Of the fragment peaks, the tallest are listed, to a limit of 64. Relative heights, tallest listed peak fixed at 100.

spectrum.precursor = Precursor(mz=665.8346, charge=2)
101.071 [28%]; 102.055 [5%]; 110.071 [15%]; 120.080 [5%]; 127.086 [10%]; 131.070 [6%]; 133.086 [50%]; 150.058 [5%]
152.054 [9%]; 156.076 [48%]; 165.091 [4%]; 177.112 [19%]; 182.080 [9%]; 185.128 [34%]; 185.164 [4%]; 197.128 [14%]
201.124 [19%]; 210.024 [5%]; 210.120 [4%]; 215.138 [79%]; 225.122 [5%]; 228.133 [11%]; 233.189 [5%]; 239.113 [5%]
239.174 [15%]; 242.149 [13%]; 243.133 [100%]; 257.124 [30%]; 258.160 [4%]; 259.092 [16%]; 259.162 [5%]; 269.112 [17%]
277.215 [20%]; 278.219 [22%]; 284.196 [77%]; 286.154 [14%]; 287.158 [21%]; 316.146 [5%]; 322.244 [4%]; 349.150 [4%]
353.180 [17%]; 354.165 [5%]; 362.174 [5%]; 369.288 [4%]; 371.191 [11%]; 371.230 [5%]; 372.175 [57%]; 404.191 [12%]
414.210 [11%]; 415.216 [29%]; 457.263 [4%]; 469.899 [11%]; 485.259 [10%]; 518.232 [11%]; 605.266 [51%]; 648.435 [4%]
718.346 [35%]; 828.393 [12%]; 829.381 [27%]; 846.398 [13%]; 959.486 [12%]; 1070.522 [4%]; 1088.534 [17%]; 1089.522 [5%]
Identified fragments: Imm-Q at 101.071; Imm-E at 102.055; Imm-H at 110.071; Imm-F at 120.080; y1 at 156.076; internal IS at 201.124; a2 at 215.138; b2-H2O at 225.122; y2-H2O at 239.113; internal LQ at 242.149; b2 at 243.133; y2 at 257.124; internal EE at 259.092; internal SNF at 349.150; internal ELQ-H2O at 353.180; b3-H2O at 354.165; internal ELQ at 371.191; b3 at 372.175; y3 at 404.191; a4 at 457.263; b4 at 485.259; y4 at 518.232; y5 at 605.266; y6 at 718.346; y7-H2O at 828.393; y7-NH3 at 829.381; y8 at 959.486; y9-H2O at 1070.522; y9 at 1088.534
First choice: LEELQISNFTH (secure, 99%)
Modifications: none
Monoisotopic mass: 1329.6565 Da
Explained intensity: 58%
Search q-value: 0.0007
Neutral mass: 1329.655 Da
Specificity: one end was not made by the enzyme
Order not shown by the fragments: L1-E2

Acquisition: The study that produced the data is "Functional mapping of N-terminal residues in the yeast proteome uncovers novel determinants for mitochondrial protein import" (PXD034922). In terms of species, the sample is from Saccharomyces cerevisiae. The sample: strain: BY4741; material: cells; genotype: ARD1-protein A tagged; treatment: bait Ard1p (NatA); extract: IgG affinity purification of translating ribosomes (sel-TRAP). Digestion: trypsin. MS instrument: Q Exactive | fragmentation: HCD.